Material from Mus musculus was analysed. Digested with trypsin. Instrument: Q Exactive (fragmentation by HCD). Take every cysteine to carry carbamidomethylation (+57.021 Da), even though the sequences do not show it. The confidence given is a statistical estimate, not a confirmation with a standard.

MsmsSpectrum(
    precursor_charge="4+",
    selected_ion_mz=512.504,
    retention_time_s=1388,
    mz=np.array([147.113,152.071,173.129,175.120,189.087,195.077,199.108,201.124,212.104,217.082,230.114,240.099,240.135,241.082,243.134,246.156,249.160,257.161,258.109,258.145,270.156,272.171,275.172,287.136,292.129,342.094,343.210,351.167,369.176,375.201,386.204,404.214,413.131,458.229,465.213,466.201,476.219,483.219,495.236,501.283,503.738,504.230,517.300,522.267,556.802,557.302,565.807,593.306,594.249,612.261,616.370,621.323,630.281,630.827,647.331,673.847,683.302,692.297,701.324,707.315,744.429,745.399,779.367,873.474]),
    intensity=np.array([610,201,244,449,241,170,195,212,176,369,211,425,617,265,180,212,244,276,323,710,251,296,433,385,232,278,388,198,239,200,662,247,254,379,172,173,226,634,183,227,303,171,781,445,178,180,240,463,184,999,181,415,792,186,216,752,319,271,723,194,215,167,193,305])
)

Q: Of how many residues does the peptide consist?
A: It contains 17 residues.

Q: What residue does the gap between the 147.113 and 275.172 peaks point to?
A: The difference is 128.059, which corresponds to glutamine (Q), residue mass 128.059.

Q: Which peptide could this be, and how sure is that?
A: EQKDEASEEKEQVLEQK - very high

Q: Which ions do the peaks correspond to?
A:
612.26: b5-H2O
630.28: b5
517.30: y4
673.85: y11(2+)
258.15: y2-NH3
386.20: b3
483.22: b4-H2O
147.11: y1
275.17: y2
240.10: b2-H2O
621.32: y10-H2O(2+)
217.08: int SE
258.11: b2
683.30: b6-H2O
873.47: y7
257.16: y2-H2O
241.08: b2-NH3
404.21: y3
189.09: int SE-CO
565.81: y9(2+)
369.18: b3-NH3
501.28: y8(2+)
744.43: y6
230.11: a2
707.32: b12-H2O(2+)
616.37: y5
243.13: int LE
557.30: y9-NH3(2+)
556.80: y9-H2O(2+)